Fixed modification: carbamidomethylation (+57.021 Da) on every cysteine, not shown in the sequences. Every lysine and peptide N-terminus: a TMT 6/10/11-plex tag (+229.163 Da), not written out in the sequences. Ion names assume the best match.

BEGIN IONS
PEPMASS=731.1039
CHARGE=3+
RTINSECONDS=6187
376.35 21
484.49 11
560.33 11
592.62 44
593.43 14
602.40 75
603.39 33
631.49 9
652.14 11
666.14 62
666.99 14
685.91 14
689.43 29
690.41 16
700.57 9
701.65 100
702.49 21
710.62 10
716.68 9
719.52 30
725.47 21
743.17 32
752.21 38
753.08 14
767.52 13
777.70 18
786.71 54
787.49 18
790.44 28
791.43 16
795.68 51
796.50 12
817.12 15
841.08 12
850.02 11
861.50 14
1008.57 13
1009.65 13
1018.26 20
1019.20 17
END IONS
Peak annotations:
y1: 376.35
y3: 602.40
y4: 689.43
y5: 790.44
y6: 861.50
y7: 1008.57
b2: 700.57
b5++: 484.49
b7++: 592.62
b8++: 666.14
b9++: 701.65
b10++: 752.21
b11++: 795.68
y8-H2O++: 560.33
b10-H2O++: 743.17
b11-H2O++: 786.71
parent-H2O+++: 725.47
y3 iso1: 603.39
y4 iso1: 690.41
y5 iso1: 791.43
Top hit: IKPGISEFATSPEK
Reliability: confident
Formula: C92[13C]12H170N19[15N]3O28 | Error: +1.4 ppm | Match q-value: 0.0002 | Measured neutral mass: 2190.290 Da | Order not shown by the fragments: I1-K2, P3-I5, S6-E7, P12-E13

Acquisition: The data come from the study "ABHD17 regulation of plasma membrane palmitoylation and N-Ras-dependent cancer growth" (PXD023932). The sample comes from Homo sapiens. The sample: strain: OCI-AML3; material: cells. Protein digestion was performed with trypsin. The spectra were recorded with CID fragmentation. Low-resolution MS/MS; allow 0.5 m/z on fragment masses.